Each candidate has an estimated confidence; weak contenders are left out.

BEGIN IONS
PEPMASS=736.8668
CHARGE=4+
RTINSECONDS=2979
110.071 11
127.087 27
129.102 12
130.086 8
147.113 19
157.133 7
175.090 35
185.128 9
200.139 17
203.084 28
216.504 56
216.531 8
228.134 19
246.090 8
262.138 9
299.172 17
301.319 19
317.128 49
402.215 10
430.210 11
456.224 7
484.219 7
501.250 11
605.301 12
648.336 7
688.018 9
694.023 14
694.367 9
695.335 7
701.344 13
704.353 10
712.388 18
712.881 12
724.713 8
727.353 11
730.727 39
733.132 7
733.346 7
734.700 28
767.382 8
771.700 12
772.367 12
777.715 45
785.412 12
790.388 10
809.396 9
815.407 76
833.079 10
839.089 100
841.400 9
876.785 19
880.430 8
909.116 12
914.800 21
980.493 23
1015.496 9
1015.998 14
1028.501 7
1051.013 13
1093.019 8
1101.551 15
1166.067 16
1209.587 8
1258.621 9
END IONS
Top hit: AMNLALETAAAQRHAADTQSSSTRSIDK - 0.90
Mods: none
Chemical formula: C119H202N40O45S
Calculated monoisotopic mass: 2943.4468 Da
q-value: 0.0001
Species: Mus musculus
Neutral mass: 2943.438 Da
Order not fixed by the main ion series: A1-M2, A10-Q12, R13-D17, T18-Q19, S20-I26
Annotated peaks:
* 839.089 = y24^3
* 815.407 = y23^3
* 317.128 = b3
* 777.715 = y22^3
* 175.090 = a2
* 203.084 = b2
* 734.700 = y21^3
* 980.493 = y9
* 914.800 = y26^3
* 147.113 = y1
* 876.785 = y25^3
* 228.134 = int(NL)
* 200.139 = int(NL-CO)
* 299.172 = int(NLA)
* 1166.067 = y22^2
* 1101.551 = y21^2
* 1015.998 = y19^2+i
* 1051.013 = y20^2
* 605.301 = y11^2
* 129.102 = y1-H2O
* 501.250 = b5
* 110.071 = immonium H
* 430.210 = b4
* 402.215 = a4
* 1015.496 = y19^2
* 185.128 = int(LA)
* 262.138 = y2
* 1209.587 = y11
* 130.086 = y1-NH3
* 1093.019 = y21-NH3^2
* 880.430 = y16^2
* 246.090 = int(MN)
* 484.219 = b5-NH3
* 157.133 = int(LA-CO)

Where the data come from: Source organism: Mus musculus. Experimental condition: strain: C57BL/10J; extract: SDS lysate, MED FASP LysC and trypsin digest. Proteolytic enzyme: trypsin. Precursors were fragmented using HCD; instrument: Q Exactive HF.